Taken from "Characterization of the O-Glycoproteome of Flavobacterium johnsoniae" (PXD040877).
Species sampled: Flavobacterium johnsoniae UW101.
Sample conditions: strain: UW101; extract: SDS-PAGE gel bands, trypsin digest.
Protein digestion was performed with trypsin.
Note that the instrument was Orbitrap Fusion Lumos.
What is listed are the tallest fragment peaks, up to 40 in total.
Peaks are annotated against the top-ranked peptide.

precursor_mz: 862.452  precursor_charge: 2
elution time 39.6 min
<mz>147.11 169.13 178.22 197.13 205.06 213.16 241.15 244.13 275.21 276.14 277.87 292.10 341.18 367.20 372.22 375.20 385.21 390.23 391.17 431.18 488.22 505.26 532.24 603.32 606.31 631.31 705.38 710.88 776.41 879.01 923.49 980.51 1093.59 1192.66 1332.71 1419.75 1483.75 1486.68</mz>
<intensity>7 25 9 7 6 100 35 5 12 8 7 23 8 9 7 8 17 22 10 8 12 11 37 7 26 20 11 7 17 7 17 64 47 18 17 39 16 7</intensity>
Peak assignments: {"y1": 147.11, "internal GM(ox)": 205.06, "a2": 213.16, "b2": 241.15, "internal DK": 244.13, "y2": 275.21, "internal GFA": 276.14, "internal SGM(ox)": 292.10, "b4-H2O": 367.20, "y3-H2O": 372.22, "internal GFAV": 375.20, "b4": 385.21, "y3": 390.23, "internal SGM(ox)V": 391.17, "internal VTDD": 431.18, "y4": 505.26, "b5": 532.24, "a6": 603.32, "y5": 606.31, "b6": 631.31, "y6": 705.38, "y7": 776.41, "y8": 923.49, "y9": 980.51, "y10": 1093.59, "y11": 1192.66, "y13-CH4SO": 1332.71, "y14-CH4SO": 1419.75, "y14": 1483.75}
Assignment: (+26)-TISGM(ox)VLGFAVTDDKK 90%
Monoisotopic mass: 1722.8862 Da
Share of listed intensity explained: 88%
Protein's organism: Flavobacterium johnsoniae
Residues whose order the peaks leave open: T1-I2, S3-G4